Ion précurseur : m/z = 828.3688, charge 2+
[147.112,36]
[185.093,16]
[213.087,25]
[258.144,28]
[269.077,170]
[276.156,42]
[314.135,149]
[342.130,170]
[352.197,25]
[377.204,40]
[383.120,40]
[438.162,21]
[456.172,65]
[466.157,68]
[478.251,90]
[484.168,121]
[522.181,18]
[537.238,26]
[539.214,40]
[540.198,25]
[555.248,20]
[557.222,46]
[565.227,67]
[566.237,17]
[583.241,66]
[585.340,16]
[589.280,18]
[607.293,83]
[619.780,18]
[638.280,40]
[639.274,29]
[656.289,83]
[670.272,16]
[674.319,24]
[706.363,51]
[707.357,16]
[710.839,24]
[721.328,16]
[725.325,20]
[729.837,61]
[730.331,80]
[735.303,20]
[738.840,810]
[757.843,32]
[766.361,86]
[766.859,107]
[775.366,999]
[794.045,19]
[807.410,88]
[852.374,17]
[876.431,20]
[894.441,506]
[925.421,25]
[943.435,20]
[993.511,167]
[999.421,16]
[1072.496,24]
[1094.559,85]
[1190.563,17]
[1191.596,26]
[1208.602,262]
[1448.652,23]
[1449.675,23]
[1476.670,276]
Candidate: (+42.01)-M(+15.99)EENTVSTVETTEK 0.99
Molecular formula: C66H110N16O31S
Monoisotopic mass: 1654.7244 Da
Mass error: -0.8 ppm
Cleavages seen: 11 of 13
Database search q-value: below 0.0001
Order not fixed by the main ion series: M1-E3
Annotation:
* 147.112 = y1
* 258.144 = y2-H2O
* 276.156 = y2
* 377.204 = y3
* 478.251 = y4
* 589.280 = y5-H2O
* 607.293 = y5
* 706.363 = y6
* 807.410 = y7
* 876.431 = y8-H2O
* 894.441 = y8
* 993.511 = y9
* 1094.559 = y10
* 1208.602 = y11

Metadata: The sample: material: cell lysate; treatment: vehicle (DMSO); time: 4 h. Proteins were digested with trypsin. The mass spectrometer used for acquisition was Orbitrap Fusion.